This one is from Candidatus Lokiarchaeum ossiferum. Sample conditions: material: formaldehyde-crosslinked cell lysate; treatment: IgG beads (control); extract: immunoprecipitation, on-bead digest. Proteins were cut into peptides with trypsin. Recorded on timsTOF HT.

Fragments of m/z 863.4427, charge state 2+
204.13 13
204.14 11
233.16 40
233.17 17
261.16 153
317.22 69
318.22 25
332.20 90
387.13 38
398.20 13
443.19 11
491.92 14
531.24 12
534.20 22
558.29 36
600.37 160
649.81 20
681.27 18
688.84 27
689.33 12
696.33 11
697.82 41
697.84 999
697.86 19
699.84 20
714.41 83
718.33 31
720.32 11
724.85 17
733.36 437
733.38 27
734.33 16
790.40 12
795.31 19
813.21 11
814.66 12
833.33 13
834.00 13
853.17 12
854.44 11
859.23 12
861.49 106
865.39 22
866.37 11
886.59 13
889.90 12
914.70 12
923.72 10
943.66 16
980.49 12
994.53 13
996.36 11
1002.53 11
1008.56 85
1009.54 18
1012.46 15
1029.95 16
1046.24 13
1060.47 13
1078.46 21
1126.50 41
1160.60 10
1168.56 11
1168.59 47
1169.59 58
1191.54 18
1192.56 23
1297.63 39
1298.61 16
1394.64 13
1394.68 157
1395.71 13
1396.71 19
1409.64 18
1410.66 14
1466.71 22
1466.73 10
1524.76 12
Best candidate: FLAPEC(cam)FFNPSVIGK, probability 99%
Modified residues: carbamidomethylation on C6
Chemical formula: C82H120N18O21S
Mass error: +6.5 ppm
Matched intensity: 79%
Bonds covered: 10 of 14
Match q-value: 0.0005
Neutral mass: 1724.871 Da
Residues whose order the peaks leave open: F1-L2, P10-V12, G14-K15
Peaks accounted for:
697.84  y12++
733.36  y13++
600.37  y6
1394.68  y12
261.16  b2
861.49  y8
332.20  b3
1008.56  y9
714.41  y7
317.22  y3
1169.59  y10 M+1
1168.59  y10
1126.50  b9
1297.63  y11
387.13  PEC(cam) internal
558.29  b5
718.33  b6
688.84  y12-H2O++
534.20  PEC(cam)F internal
865.39  b7
681.27  PEC(cam)FF internal
1409.64  b12
724.85  y13-NH3++
233.17  a2
1012.46  b8
398.20  NPSV internal
689.33  y12-NH3++
854.44  p-H2O++
204.14  y2